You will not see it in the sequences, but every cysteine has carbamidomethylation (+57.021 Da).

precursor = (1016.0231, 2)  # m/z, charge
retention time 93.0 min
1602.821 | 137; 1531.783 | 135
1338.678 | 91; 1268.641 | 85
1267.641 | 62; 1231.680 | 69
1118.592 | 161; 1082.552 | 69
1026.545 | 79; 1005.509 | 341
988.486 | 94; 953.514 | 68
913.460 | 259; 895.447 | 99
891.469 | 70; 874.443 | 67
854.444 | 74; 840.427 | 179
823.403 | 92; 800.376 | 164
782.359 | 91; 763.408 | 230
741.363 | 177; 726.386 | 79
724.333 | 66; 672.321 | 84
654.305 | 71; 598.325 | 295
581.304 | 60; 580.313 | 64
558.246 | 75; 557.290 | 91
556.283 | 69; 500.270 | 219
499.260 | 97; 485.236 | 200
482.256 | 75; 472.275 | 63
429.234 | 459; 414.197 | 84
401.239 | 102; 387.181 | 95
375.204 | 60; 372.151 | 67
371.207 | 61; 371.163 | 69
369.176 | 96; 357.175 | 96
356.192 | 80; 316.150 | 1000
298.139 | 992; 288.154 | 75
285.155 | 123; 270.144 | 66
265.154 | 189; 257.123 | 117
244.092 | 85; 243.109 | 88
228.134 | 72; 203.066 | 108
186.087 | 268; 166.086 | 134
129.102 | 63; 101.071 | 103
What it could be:
1. DSLIAGDQLINQKNAGQVF: high
Modified residues: none
Theoretical neutral mass: 2030.0433 Da
Share of listed intensity explained: 76%
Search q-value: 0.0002
Interpreted peaks:
316.150	b3
298.139	b3-18
429.234	b4
1005.509	y9
186.087	internal-NA
913.460	b9
763.408	y7
500.270	b5
265.154	y2
800.376	b8
1118.592	y10
1602.821	y15
1531.783	y14
166.086	y1
285.155	internal-GQV
257.123	internal-AGQ
203.066	b2
101.071	immonium Q
401.239	a4
895.447	b9-18
357.175	internal-DQL
988.486	y9-17
557.290	b6
782.359	b8-18
243.109	internal-NQ
1268.641	b12
244.092	internal-DQ
414.197	internal-GDQL
672.321	b7
356.192	internal-INQ
1026.545	b10
482.256	b5-18
288.154	a3
228.134	internal-IN
654.305	b7-18
891.469	y8
1231.680	y11
874.443	y8-17
372.151	internal-AGDQ
472.275	a5
375.204	y3-18

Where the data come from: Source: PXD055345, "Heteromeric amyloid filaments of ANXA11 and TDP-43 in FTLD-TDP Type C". Organism: Homo sapiens. Experimental condition: material: prefrontal cortex, sarkosyl-insoluble filament extract; clinical group: FTLD-TDP type C; extract: sarkosyl-insoluble, chymotrypsin digest; fraction: 4. Proteolysis: chymotrypsin. Instrument and fragmentation method: Q Exactive Plus, HCD.